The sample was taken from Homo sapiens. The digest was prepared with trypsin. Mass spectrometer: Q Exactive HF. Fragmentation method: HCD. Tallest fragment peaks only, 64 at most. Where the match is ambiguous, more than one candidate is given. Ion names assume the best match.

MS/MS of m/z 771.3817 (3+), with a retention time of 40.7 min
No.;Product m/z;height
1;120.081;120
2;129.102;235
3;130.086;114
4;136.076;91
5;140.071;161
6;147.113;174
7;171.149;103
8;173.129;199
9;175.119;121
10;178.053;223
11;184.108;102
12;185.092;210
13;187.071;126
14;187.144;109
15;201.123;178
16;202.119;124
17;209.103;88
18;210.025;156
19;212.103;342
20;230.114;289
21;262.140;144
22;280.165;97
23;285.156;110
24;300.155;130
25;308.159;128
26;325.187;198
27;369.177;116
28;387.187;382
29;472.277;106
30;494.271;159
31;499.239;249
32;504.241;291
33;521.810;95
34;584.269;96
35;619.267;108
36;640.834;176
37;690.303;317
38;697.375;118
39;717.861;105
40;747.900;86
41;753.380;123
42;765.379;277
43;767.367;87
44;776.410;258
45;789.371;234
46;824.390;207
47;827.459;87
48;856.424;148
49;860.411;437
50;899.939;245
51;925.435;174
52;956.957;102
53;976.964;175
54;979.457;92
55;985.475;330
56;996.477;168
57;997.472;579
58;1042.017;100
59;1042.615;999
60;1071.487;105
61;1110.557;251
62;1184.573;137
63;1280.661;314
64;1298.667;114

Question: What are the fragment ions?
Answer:
mz,ion
147.113,y1
262.140,y2
504.241,y4
619.267,y5
690.303,y6
789.371,y7
860.411,y8
997.472,y9
499.239,y9^2
1110.557,y10
1280.661,y12
640.834,y12^2
697.375,y13^2
747.900,y14^2
776.410,y15^2
856.424,y16^2
899.939,y17^2
956.957,y18^2
985.475,y19^2
1042.017,y20^2
230.114,b2
129.102,y1-18
130.086,y1-17
979.457,y9-18
976.964,y19-17^2
212.103,b2-18
325.187,b3-18
584.269,b6-17
1071.487,b11-18
1184.573,b12-18
717.861,b14-18^2
753.380,b15-18^2
202.119,a2
765.379,p-18^3
187.071,internal-AN[Deamidated]
209.103,internal-HA
285.156,internal-IGN

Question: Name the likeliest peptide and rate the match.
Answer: QTIGNSC[Carbamidomethyl]GTIGLIHAVAN[Deamidated]NQDK
Confidence in the match: 95%
Lower-ranked matches: none close

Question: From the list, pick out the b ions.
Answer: b2.

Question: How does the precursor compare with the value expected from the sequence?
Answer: +0.3 ppm, based on a calculated m/z of 771.3815.

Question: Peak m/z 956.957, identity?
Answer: What appears at m/z 956.957 is y18^2, namely the last 18 residues (NSCGTIGLIHAVANNQDK), charge 2+.

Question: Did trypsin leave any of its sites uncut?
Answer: Missed cleavages: none.